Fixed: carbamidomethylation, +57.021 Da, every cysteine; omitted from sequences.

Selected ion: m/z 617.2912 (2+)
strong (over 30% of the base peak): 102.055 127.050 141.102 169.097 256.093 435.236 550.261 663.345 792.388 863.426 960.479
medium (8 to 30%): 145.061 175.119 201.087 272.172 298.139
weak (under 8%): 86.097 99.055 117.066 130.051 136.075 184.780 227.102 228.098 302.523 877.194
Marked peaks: [(175.119, "y1 +R"), (272.172, "y2 +P"), (435.236, "y3 +Y"), (550.261, "y4 +D"), (663.345, "y5 +I"), (792.388, "y6 +E"), (863.426, "y7 +A"), (960.479, "y8 +P"), (145.061, "b2 +GS"), (127.050, "b2-18"), (256.093, "b3-18"), (117.066, "a2"), (141.102, "int. PA-28"), (169.097, "int. PA"), (201.087, "int. AE"), (227.102, "int. EP"), (298.139, "int. EPA"), (86.097, "immonium L/I"), (102.055, "immonium E"), (136.075, "immonium Y")]
Leading candidate: GSEPAEIDYPR
Probability: 0.99
Alternative assignments: nothing close
PTMs: none
Chemical formula: C53H80N14O20
Calculated mass: 1232.5673 Da
Precursor error: +0.4 ppm
Bonds covered: 9 of 10
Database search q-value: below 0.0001

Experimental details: Species: Microbacterium sp. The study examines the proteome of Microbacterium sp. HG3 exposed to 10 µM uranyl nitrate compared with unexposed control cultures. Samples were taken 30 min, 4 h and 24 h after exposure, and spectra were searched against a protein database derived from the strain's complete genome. Sample details: strain: HG3. Digestion of the proteins employed trypsin. The instrument used was Q Exactive HF.